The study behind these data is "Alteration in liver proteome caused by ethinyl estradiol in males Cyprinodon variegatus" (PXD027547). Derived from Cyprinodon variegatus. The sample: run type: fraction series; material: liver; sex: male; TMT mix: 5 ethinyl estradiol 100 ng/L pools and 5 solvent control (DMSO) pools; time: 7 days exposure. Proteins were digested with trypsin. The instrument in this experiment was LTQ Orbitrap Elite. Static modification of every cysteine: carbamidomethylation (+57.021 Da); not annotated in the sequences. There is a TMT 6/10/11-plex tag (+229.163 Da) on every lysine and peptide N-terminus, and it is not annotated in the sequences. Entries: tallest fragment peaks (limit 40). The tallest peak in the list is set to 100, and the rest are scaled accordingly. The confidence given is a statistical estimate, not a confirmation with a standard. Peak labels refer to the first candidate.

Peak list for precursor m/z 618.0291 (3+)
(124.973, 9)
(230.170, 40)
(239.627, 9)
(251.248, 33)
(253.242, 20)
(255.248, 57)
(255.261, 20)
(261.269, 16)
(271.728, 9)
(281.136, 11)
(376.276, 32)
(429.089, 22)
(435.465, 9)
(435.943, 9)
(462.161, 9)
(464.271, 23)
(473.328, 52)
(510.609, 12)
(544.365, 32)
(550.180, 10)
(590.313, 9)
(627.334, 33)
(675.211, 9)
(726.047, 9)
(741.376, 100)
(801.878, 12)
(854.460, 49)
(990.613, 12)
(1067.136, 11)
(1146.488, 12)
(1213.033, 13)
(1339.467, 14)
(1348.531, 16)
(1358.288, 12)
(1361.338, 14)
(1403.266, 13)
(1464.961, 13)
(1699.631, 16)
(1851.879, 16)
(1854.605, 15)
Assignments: b4 = 741.376; y2 = 473.328; b5 = 854.460; intact tag = 230.170; b3 = 627.334; y3 = 544.365; y1 = 376.276; b2 = 464.271
Likeliest peptide: AYYNILNQVAPK - confident
Modifications: only the fixed ones
Chemical formula: C81[13C]8H140N18[15N]2O22
Monoisotopic mass: 1851.0660 Da
Error: -0.3 ppm
Protein match: Lymphocyte cytosolic protein 1 (L-plastin) (A0A3Q2DJV7)
Precursor neutral mass: 1851.065 Da
Order not fixed by the main ion series: A1-Y2, L6-V9